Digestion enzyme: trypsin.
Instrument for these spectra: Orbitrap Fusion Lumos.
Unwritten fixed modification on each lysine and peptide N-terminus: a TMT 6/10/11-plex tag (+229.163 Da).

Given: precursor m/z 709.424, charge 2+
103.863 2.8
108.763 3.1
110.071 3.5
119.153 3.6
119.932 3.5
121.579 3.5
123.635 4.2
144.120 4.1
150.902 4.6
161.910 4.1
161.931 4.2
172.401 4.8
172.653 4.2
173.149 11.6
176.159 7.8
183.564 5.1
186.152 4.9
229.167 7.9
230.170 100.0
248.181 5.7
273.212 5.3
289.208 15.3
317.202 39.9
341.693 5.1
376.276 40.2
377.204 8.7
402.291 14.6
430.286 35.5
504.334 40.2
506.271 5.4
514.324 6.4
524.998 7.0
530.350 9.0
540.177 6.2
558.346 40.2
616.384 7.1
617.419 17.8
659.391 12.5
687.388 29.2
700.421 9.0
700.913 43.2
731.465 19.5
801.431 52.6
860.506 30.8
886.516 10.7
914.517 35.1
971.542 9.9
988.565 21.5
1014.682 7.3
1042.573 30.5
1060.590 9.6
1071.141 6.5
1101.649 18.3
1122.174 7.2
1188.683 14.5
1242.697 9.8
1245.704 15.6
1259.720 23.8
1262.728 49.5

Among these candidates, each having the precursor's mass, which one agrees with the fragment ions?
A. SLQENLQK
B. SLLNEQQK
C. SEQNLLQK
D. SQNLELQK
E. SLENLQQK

A
Matches among the b and y ions: 14 for A, 8 for B, 8 for C, 8 for D and 8 for E.

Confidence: 0.99
Marked peaks:
230.170	tag ion
801.431	b5
700.913	p-NH3²⁺
376.276	y1
504.334	y2
558.346	b3
317.202	b1
430.286	b2
914.517	b6
860.506	y5
1042.573	b7
687.388	b4
988.565	y6
731.465	y4
1101.649	y7
617.419	y3
289.208	a1
402.291	a2
659.391	a4
886.516	a6
971.542	y6-NH3
530.350	a3
700.421	p-H2O²⁺